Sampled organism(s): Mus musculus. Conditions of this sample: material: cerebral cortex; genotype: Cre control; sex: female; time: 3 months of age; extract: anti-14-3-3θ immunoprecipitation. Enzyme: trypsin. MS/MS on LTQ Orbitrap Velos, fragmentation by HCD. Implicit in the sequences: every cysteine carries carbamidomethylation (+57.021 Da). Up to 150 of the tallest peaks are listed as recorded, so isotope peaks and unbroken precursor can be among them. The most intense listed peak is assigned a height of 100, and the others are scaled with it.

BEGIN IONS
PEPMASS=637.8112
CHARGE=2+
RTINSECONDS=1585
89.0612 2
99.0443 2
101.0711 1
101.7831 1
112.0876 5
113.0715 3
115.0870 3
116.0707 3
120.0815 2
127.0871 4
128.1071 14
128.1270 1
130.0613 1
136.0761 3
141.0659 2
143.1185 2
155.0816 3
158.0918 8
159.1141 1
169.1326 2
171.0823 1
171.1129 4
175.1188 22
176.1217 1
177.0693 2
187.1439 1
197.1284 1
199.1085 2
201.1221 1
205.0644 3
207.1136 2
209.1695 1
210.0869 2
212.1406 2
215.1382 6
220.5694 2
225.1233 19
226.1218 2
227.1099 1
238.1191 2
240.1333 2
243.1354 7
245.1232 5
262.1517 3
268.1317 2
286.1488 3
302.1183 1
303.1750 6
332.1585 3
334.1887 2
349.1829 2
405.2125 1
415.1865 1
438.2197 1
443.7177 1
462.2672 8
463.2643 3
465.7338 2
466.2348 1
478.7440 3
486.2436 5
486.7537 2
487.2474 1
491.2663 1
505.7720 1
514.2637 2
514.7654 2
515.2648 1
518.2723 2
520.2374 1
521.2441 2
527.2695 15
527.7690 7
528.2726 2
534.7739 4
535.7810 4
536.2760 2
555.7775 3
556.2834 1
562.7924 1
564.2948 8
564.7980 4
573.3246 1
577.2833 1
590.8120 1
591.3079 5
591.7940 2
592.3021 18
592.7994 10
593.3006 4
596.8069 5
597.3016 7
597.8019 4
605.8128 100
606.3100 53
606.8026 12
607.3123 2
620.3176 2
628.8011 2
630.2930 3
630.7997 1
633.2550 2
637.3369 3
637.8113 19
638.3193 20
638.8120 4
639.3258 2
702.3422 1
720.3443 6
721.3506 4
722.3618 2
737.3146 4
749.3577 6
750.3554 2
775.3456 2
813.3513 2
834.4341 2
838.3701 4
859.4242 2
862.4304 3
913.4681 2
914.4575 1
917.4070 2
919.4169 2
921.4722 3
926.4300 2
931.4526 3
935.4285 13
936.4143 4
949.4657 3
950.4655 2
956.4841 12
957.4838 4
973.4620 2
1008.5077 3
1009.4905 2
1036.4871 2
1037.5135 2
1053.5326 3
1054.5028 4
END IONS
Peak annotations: 175.1188 [y1]; 262.1517 [y2]; 349.1829 [y3]; 462.2672 [y4]; 591.3079 [y5]; 720.3443 [y6]; 564.2948 [y10++]; 205.0644 [b2]; 302.1183 [b3]; 813.3513 [b7]; 926.4300 [b8]; 158.0918 [y1-NH3]; 245.1232 [y2-NH3]; 332.1585 [y3-NH3]; 702.3422 [y6-H2O]; 859.4242 [y7-NH3]; 956.4841 [y8-NH3]; 478.7440 [y8-NH3++]; 1053.5326 [y9-NH3]; 527.2695 [y9-NH3++]; 555.7775 [y10-NH3++]; 141.0659 [b2-CH4SO]; 238.1191 [b3-CH4SO]; 620.3176 [b6-CH4SO]; 749.3577 [b7-CH4SO]; 177.0693 [a2]; 605.8128 [precursor-CH4SO++]; 628.8011 [precursor-H2O++]; 637.8113 [precursor++]; 112.0876 [immonium R-NH3]; 176.1217 [y1 iso1]; 527.7690 [y9-NH3++ iso1]; 528.2726 [y9-NH3++ iso2]; 556.2834 [y10-NH3++ iso1]; 564.7980 [y10++ iso1]; 606.3100 [precursor-CH4SO++ iso1]; 721.3506 [y6 iso1]; 750.3554 [b7-CH4SO iso1]; 957.4838 [y8-NH3 iso1]
Call: M(ox)GPPREELSSR
Certainty: secure
Chemical formula: C51H87N17O19S; Theoretical neutral mass: 1273.6085 Da; Explained intensity: 51%; Order taken from the database: P4-R5